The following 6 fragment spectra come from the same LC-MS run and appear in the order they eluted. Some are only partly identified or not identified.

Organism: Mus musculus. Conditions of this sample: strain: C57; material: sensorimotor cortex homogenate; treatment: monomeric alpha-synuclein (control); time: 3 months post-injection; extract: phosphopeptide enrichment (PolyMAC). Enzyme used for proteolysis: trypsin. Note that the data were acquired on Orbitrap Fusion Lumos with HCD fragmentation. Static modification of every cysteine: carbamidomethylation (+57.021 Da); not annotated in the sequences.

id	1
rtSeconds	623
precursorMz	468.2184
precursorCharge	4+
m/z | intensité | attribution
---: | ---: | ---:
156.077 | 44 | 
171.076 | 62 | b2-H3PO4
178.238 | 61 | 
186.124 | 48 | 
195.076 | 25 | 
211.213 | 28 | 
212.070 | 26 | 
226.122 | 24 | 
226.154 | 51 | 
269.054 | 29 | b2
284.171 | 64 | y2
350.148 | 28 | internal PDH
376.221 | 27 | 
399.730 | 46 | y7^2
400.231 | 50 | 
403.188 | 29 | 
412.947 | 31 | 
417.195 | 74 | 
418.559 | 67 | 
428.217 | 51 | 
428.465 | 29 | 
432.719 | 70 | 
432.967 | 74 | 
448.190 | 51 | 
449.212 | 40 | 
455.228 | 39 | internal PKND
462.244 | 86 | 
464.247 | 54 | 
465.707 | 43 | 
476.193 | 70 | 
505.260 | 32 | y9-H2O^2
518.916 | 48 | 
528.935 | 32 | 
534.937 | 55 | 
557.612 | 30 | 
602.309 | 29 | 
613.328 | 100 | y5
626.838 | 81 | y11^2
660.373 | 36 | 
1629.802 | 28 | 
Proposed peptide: TS[+79.9663]PDHPKNDGKTEVHK
Estimated probability: 0.80
Other possibilities: T[+79.9663]SPDHPKNDGKTEVHK (0.10)

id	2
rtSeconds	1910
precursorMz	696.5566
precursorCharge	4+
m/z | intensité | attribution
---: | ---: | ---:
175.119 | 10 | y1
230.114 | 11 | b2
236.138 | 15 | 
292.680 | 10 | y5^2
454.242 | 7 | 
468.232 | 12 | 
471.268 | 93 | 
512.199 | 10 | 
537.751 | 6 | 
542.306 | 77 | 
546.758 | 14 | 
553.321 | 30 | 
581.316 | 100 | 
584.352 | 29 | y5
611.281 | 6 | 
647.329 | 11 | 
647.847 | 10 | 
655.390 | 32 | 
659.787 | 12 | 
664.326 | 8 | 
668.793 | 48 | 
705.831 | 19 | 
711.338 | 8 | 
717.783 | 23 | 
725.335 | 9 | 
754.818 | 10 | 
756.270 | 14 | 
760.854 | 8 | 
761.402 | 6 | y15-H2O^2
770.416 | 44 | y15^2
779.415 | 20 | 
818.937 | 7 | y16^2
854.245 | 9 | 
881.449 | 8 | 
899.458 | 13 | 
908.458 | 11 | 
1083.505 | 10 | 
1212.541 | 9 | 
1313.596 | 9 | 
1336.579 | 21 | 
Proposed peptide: TQNSCMEES[+79.9663]PTAGDKDGPTLPSKPR
Estimated probability: 0.30
Other possibilities: TQNS[+79.9663]CMEESPTAGDKDGPTLPSKPR (0.25)

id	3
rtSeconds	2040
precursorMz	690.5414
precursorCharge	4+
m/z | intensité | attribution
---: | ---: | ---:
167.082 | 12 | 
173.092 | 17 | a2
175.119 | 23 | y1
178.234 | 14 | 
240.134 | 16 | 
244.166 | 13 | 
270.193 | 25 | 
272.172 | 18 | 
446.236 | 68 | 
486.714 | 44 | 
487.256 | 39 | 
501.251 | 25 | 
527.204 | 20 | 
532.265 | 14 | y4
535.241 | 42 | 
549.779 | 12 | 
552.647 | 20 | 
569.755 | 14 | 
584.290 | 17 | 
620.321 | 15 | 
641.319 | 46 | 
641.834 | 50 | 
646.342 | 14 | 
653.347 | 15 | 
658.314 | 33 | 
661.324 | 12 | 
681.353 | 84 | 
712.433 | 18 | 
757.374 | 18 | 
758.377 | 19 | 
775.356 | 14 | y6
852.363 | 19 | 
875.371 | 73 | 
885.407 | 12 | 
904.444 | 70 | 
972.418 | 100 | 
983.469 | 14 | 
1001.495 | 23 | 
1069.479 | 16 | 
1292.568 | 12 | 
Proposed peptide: AEGYEKTDDVS[+79.9663]EKTS[+79.9663]LADQEEVR
Estimated probability: 0.15
Other possibilities: AEGYEKT[+79.9663]DDVSEKTS[+79.9663]LADQEEVR (0.10); AEGYEKT[+79.9663]DDVS[+79.9663]EKTSLADQEEVR (0.05); AEGYEKTDDVS[+79.9663]EKT[+79.9663]SLADQEEVR (0.05)

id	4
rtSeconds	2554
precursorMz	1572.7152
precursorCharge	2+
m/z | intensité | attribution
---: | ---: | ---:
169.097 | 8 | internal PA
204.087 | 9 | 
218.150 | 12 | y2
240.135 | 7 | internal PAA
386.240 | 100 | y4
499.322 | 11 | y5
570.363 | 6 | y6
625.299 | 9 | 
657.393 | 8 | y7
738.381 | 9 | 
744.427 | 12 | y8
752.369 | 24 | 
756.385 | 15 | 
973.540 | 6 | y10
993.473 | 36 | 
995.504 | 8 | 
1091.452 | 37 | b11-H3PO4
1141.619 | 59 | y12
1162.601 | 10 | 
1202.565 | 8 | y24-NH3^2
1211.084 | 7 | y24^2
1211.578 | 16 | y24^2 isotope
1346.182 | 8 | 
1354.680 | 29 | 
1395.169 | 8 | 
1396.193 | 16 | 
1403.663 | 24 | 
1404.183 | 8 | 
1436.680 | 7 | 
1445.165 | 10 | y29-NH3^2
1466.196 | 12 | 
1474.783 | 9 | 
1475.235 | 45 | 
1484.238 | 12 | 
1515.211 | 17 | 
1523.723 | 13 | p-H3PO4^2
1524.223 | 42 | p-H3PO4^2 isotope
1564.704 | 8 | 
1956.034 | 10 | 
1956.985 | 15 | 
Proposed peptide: S[+79.9663]ATPATDGRAT[+79.9663]PATEESTVPATQSSALPAAK
Estimated probability: 0.65
Other possibilities: S[+79.9663]ATPATDGRATPATEES[+79.9663]TVPATQSSALPAAK (0.10); S[+79.9663]ATPATDGRATPATEEST[+79.9663]VPATQSSALPAAK (0.05)

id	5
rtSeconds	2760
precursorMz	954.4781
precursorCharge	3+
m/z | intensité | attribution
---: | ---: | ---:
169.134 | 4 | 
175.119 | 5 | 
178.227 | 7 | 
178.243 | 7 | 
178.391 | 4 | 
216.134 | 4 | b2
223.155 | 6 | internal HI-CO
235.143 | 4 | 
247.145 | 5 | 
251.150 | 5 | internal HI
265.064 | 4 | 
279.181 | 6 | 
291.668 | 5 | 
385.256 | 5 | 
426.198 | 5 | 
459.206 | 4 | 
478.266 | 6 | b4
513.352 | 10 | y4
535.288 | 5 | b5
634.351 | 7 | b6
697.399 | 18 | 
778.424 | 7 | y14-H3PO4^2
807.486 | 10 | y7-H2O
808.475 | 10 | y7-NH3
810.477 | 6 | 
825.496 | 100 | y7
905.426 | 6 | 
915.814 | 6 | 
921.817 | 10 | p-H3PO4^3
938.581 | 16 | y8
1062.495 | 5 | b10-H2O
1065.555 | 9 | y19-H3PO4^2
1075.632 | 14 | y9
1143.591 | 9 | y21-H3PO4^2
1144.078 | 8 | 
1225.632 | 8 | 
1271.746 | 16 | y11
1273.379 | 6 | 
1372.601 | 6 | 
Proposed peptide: KSVYGVTDETQSQS[+79.9663]PVHIPSQPIRK
Estimated probability: 0.65
Other possibilities: KSVYGVTDETQS[+79.9663]QSPVHIPSQPIRK (0.10); KSVYGVT[+79.9663]DETQSQSPVHIPSQPIRK (0.10)

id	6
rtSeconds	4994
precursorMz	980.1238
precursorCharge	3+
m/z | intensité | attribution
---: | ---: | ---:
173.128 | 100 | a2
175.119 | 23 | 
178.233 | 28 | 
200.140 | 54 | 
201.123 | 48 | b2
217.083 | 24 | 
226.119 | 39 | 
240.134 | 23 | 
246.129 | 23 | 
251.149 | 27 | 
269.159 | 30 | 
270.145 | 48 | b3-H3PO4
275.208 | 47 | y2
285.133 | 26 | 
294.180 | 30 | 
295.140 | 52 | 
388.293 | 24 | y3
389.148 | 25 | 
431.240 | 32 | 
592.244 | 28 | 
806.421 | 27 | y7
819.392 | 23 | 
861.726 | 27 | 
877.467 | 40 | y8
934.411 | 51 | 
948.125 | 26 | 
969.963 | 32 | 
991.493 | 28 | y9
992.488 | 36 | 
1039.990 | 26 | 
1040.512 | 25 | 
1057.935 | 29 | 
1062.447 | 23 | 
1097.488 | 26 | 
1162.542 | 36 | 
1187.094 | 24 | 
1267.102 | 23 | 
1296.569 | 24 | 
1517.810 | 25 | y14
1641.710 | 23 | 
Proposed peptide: SLS[+79.9663]TSGES[+79.9663]LYHVLGLDKNATSDDIKK
Estimated probability: 0.20
Other possibilities: SLS[+79.9663]TS[+79.9663]GESLYHVLGLDKNATSDDIKK (0.20); SLSTS[+79.9663]GES[+79.9663]LYHVLGLDKNATSDDIKK (0.10); SLS[+79.9663]T[+79.9663]SGESLYHVLGLDKNATSDDIKK (0.10)